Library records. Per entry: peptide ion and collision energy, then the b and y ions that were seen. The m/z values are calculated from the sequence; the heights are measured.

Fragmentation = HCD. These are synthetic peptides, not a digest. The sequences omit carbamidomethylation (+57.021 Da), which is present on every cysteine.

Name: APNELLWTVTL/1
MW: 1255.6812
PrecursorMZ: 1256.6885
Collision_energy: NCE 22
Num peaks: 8
412.183 6 b4
525.267 14 b5
619.345 7 y5
638.351 56 b6
824.430 80 b7
925.478 43 b8
1024.546 100 b9
1125.594 38 b10

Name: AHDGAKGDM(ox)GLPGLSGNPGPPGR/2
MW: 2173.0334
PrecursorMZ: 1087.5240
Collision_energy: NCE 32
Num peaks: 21
175.119 9 y1
209.103 12 b2
324.130 18 b3
426.246 12 y4
452.189 15 b5
580.320 42 y6
637.305 9 b7
751.385 6 y8
752.332 24 b8
838.417 15 y9
861.933 6 y18++
925.963 9 y20++
983.476 15 y21++
1052.005 12 y22++
1069.473 30 b11
1105.575 100 y12
1218.659 6 y13
1275.680 12 y14
1336.631 9 b14
1422.716 9 y15
1594.728 24 b17

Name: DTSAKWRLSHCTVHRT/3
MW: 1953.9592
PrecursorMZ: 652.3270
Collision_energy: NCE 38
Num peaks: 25
120.066 12 y1
207.116 2 y3++
217.082 35 b2
276.167 9 y2
304.114 6 b3
387.190 7 y6++
413.226 23 y3
423.217 9 b7++
455.719 11 y7++
499.235 3 y8++
512.294 31 y4
555.777 4 y9++
591.804 13 b10++
613.342 48 y5
633.828 21 y10++
722.344 3 b12++
726.867 93 y11++
773.372 68 y6
790.915 81 y12++
826.434 59 y13++
869.950 100 y14++
910.431 14 y7
997.463 11 y8
1045.542 5 b9
1110.547 8 y9

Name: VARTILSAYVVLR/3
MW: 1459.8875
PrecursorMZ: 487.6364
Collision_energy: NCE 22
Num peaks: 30
171.113 2 b2
175.119 5 y1
243.674 11 y4++
271.176 5 b5++
288.203 16 y2
325.205 37 y5++
327.214 5 b3
327.719 9 b6++
360.724 7 y6++
371.235 9 b7++
387.271 75 y3
404.240 10 y7++
406.753 24 b8++
460.782 2 y8++
486.340 100 y4
488.285 48 b9++
537.819 7 b10++
541.346 20 b5
587.353 2 b11++
645.898 3 y11++
649.403 79 y5
654.430 31 b6
681.417 14 y12++
720.440 22 y6
741.462 24 b7
807.472 34 y7
812.499 67 b8
920.556 2 y8
975.562 27 b9
1074.631 3 b10

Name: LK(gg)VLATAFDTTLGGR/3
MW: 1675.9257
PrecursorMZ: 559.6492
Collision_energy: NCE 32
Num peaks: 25
175.119 7 y1
201.627 1 y4++
232.140 7 y2
252.150 3 y5++
289.162 74 y3
302.674 2 y6++
356.229 10 b2
370.737 4 b6++
402.246 74 y4
406.255 3 b7++
433.722 2 y8++
455.298 17 b3
503.294 68 y5
587.827 4 b10++
604.341 91 y6
639.419 23 b5
719.368 100 y7
740.466 25 b6
811.504 53 b7
866.437 39 y8
937.474 7 y9
958.572 5 b8
1038.521 1 y10
1073.599 3 b9
1109.559 1 y11

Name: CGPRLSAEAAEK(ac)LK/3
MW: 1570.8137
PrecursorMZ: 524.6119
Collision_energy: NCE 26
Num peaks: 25
147.113 15 y1
218.059 12 b2
260.197 5 y2
292.652 6 b5++
315.695 11 y5++
351.213 27 y6++
371.687 25 b7++
415.735 4 y7++
430.302 22 y3
436.208 94 b8++
471.727 47 b9++
507.245 15 b10++
559.345 66 y4
584.297 6 b5
630.382 100 y5
671.329 19 b6
677.888 65 y12++
701.419 90 y6
706.399 20 y13++
742.366 55 b7
830.462 34 y7
871.409 64 b8
901.499 13 y8
942.446 23 b9
1013.483 5 b10

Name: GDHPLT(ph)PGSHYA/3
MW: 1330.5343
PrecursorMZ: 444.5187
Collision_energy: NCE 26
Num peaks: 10
173.056 8 b2
253.118 40 y2
310.115 47 b3
316.145 100 y6++
390.177 10 y3
407.167 14 b4
520.251 39 b5
534.231 81 y5
631.283 70 y6
798.318 12 b7

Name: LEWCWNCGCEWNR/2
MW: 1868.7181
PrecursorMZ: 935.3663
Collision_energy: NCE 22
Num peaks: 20
175.119 6 y1
243.134 8 b2
289.162 10 y2
429.213 10 b3
475.241 10 y3
589.244 10 b4
604.284 7 y4
721.263 11 y10++
764.314 2 y5
775.323 8 b5
814.303 100 y11++
821.336 18 y6
878.824 8 y12++
889.366 9 b6
981.367 18 y7
1049.397 3 b7
1095.409 30 y8
1266.449 3 b9
1281.489 32 y9
1441.519 20 y10